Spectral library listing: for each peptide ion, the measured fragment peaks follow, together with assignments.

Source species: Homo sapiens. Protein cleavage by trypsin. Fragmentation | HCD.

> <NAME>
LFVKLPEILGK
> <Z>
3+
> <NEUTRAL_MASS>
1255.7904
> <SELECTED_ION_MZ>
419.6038
m/z,Relative intensity,Ion
102.055,1.1,imm(E)
103.054,2.2,
108.055,4.0,
115.086,1.1,
119.085,1.3,
120.080,71.9,imm(F)
123.116,1.0,
129.102,100.0,y1-18
130.086,8.2,y1-17
136.061,4.4,
136.075,3.1,
137.095,1.3,
140.142,1.1,
141.090,1.1,
141.101,1.1,
143.117,2.1,
144.101,3.3,
147.112,11.2,y1
149.022,58.6,
153.090,2.4,
154.121,1.2,
157.132,1.1,
158.117,1.4,
160.132,2.5,
163.074,1.3,
167.033,2.8,
169.096,1.1,
170.116,3.2,
171.135,1.0,
171.148,1.4,
172.132,2.6,
175.119,4.6,
180.101,2.4,
183.148,3.6,
186.123,4.4,y2-18
187.107,2.4,y2-17
193.120,1.0,
197.164,4.1,
199.107,1.3,
199.179,2.9,
201.123,1.1,
204.133,23.5,y2
211.142,3.0,
219.148,18.7,
224.174,3.8,
227.101,16.4,
228.169,11.5,
229.142,3.4,
233.163,27.1,a2
242.185,2.3,
247.142,1.4,
249.183,3.0,
261.158,6.5,b2
266.208,1.1,
270.179,10.8,
275.198,4.0,
277.214,2.6,
317.216,17.5,y3
323.241,3.2,
328.699,3.2,y6^2
340.184,25.1,int LPE
341.252,5.9,int VKL
375.236,2.6,int FVK
384.266,4.1,
401.290,14.9,
402.273,6.7,
425.273,6.0,
426.270,1.0,
430.300,8.0,y4
449.287,1.1,y8^2
453.268,11.9,int LPEI
468.276,1.2,int KLPE
470.309,1.1,b4-18
488.318,7.0,b4
496.272,1.1,
528.299,1.1,
538.355,1.1,
541.327,1.1,y5-18
559.338,3.6,y5
566.349,2.9,
581.359,1.0,
601.400,2.5,b5
620.369,2.6,
638.384,1.0,y6-18
656.393,42.4,y6
694.449,1.3,
769.475,17.9,y7
827.494,1.5,b7
897.573,8.2,y8
How sure: 99%

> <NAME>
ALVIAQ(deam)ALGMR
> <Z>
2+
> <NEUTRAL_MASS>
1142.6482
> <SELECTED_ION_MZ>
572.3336
m/z,Relative intensity,Ion
112.512,4.2,
121.106,4.9,
157.134,34.3,a2
175.120,7.8,y1
185.129,83.6,b2
185.165,19.0,int LV-28
213.160,7.5,int LV
239.175,9.0,
266.992,7.7,
283.186,7.6,
284.010,17.7,
284.198,47.0,b3
304.537,7.0,
306.473,6.6,
370.198,9.6,
454.977,15.8,
547.301,14.0,y5
590.045,8.7,
590.511,9.1,
651.760,10.2,
666.025,11.2,
671.193,8.7,
676.344,29.2,y6
746.401,10.0,
747.384,100.0,y7
860.468,53.6,y8
951.836,12.1,
959.535,13.5,y9
1104.435,9.8,
How sure: 99%

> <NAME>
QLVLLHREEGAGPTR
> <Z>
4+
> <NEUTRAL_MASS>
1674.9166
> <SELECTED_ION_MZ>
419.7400
m/z,Relative intensity,Ion
101.072,4.1,a1
102.055,4.1,imm(E)
110.072,31.2,imm(H)
112.087,4.6,imm(R-17)
113.071,3.0,
115.087,3.6,
116.071,5.0,
119.049,3.4,
120.081,6.2,
127.087,8.5,int GP-28
129.066,7.1,int GA
129.102,26.4,
130.086,6.4,
136.062,2.8,
136.076,6.0,
140.082,2.6,
141.066,2.8,
147.113,5.9,
149.024,100.0,
155.082,4.1,int GP
158.092,6.1,y1-17
167.034,5.9,
171.113,3.9,int PT-28
175.119,33.4,y1
183.113,2.6,
185.165,14.5,int LV-28
187.114,22.1,y3^2
196.145,24.4,
197.129,18.9,
199.108,3.2,int PT
199.181,7.5,
206.619,2.6,y4-18^2
213.160,5.0,int LV
214.156,3.5,a2
215.624,4.2,y4^2
224.140,17.9,b2-18
232.141,2.5,
251.150,5.8,int LH
259.138,3.2,y2-17
276.167,30.7,y2
277.140,3.9,
294.168,4.1,int HR
296.198,3.5,
305.141,4.3,
316.651,3.1,
319.173,2.6,
323.208,17.1,b3-18
324.187,7.5,
325.656,2.8,
329.193,5.7,
356.190,4.3,y3-17
370.520,5.5,y10^3
373.219,21.1,y3
380.194,3.7,
386.553,5.9,
395.206,3.1,
408.214,2.9,y11^3
408.298,2.9,
409.283,2.8,
413.212,4.3,y4-17
430.241,26.6,y4
436.292,10.6,b4-18
437.284,4.0,
470.767,2.8,
472.216,3.1,int REEG
486.744,8.2,y9^2
501.277,4.3,y5
524.258,3.1,
537.310,2.5,
538.251,2.8,
546.272,4.9,y10-18^2
546.766,5.8,y10-17^2
549.376,2.7,b5-18
550.285,3.2,
550.812,5.5,b9-18^2
551.312,6.2,b9-17^2
552.251,3.5,int HREE
555.276,37.7,y10^2
558.300,8.7,y6
579.328,7.8,b10-18^2
579.821,10.5,b10-17^2
602.813,3.9,y11-18^2
604.293,6.6,
609.272,10.4,
611.818,24.9,y11^2
615.339,2.8,b11-17^2
637.348,2.7,
652.318,3.9,
664.352,5.6,
665.343,4.0,
668.360,14.1,y12^2
680.310,2.6,
687.340,3.3,y7
722.361,6.5,
737.333,6.1,
765.404,2.9,
816.382,6.4,y8
835.441,4.0,
850.417,3.3,
934.515,4.0,
How sure: 90%

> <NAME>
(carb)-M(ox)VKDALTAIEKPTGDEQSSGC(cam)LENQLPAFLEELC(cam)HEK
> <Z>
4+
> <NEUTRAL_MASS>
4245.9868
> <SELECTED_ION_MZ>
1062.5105
m/z,Relative intensity,Ion
129.102,20.5,y1-18
133.042,3.2,imm(C(cam))
147.112,3.4,y1
169.097,7.6,int PA
175.119,4.9,
191.048,10.3,b1
214.154,3.4,
226.082,8.2,
240.134,8.7,
243.108,8.4,int NQ
243.132,5.0,int IE
258.145,4.3,y2-18
274.121,3.3,int C(cam)L
288.202,2.9,
290.116,5.9,b2
316.165,8.3,int PAF
330.093,5.0,
356.192,3.9,int NQL
357.177,4.1,int LEN
371.155,3.3,int PTGD
372.150,3.8,int ENQ
401.253,3.3,
413.213,6.6,y3
427.108,3.0,
429.248,3.6,int LPAF
436.220,4.5,b8-18^2
445.119,10.7,
533.238,3.8,b4
558.203,6.9,
573.244,11.8,y4
602.787,3.9,y9^2
604.273,6.7,b5
615.225,9.1,
628.253,3.3,int PTGDEQ
628.362,3.3,
686.329,9.5,y5
686.830,20.1,y11^2
700.333,3.2,b6-17
701.003,4.4,
705.364,3.3,
714.296,3.9,
717.357,5.8,b6
743.373,3.5,y12^2
756.348,3.1,
760.392,3.7,
785.326,3.2,
786.330,3.4,
800.406,4.5,
815.362,8.5,y6
818.409,4.6,b7
840.446,2.9,
871.427,4.0,b8-18
879.926,3.3,b16^2
880.431,4.0,b16^2 M+1
889.445,7.1,b8
891.450,6.9,
916.417,3.3,
921.422,4.6,b25^3
943.953,4.8,b17^2
944.402,10.7,y7
960.450,3.8,
991.001,4.5,
1002.528,4.1,b9
1004.540,4.2,
1005.544,5.7,
1031.495,2.9,
1053.498,2.9,
1057.497,13.4,y8
1094.518,5.3,
1099.504,3.7,
1131.580,5.9,b10
1139.517,3.7,b21^2
1140.020,6.7,b21^2 M+1
1191.624,4.7,
1192.620,4.7,
1204.564,13.2,y9
1217.561,3.5,
1226.555,5.0,
1229.072,2.9,
1259.663,6.5,b11
1261.083,4.7,
1275.603,7.8,y10
1277.592,3.4,
1317.616,4.6,b24^2
1318.091,3.2,
1337.671,3.5,
1338.679,6.2,
1354.648,4.4,y11-18
1372.653,100.0,y11
1382.121,3.5,
1409.722,10.1,
1485.736,9.9,y12
1487.722,3.5,
1494.649,3.0,
1503.597,5.4,
1565.793,3.4,
1566.820,7.1,
1613.784,2.9,y13
1727.814,3.1,
1728.856,4.4,
How sure: 90%